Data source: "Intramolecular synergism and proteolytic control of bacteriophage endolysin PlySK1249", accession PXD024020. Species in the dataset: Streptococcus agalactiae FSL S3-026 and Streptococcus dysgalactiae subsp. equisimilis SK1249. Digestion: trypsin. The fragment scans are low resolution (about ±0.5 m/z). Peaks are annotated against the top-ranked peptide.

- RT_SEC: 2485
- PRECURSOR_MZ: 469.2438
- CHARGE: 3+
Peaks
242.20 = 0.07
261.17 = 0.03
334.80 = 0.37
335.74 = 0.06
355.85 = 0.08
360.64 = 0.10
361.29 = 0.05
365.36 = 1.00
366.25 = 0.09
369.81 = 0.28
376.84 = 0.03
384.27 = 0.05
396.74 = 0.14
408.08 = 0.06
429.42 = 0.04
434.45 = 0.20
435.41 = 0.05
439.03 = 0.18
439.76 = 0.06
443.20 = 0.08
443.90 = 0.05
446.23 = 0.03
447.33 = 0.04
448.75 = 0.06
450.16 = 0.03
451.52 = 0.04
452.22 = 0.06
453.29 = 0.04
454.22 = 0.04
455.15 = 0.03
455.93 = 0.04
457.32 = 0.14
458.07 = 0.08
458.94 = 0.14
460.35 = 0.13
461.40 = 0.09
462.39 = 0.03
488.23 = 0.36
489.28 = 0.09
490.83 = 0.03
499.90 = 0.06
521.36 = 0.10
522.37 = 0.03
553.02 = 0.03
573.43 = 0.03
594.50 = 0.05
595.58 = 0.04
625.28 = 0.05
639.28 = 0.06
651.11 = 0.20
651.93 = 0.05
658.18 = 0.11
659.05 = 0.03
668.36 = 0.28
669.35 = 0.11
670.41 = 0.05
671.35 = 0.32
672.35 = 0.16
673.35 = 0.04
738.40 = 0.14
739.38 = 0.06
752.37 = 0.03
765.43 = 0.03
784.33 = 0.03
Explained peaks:
334.80 y(5)^2
369.81 b(7)^2
434.45 b(8)-18^2 or y(7)^2
443.20 b(8)^2
521.36 y(4)
522.37 y(4) 13C
639.28 b(6)
668.36 y(5)
669.35 y(5) 13C
738.40 b(7)
739.38 b(7) 13C
Top hit: IAHDTTVFLM[+15.9949]NK 99%
Modifications: oxidation on M10
Formula: C62H100N16O19S
Intensity explained: 26%
Bond coverage: 3 of 11
Precursor neutral mass: 1404.710 Da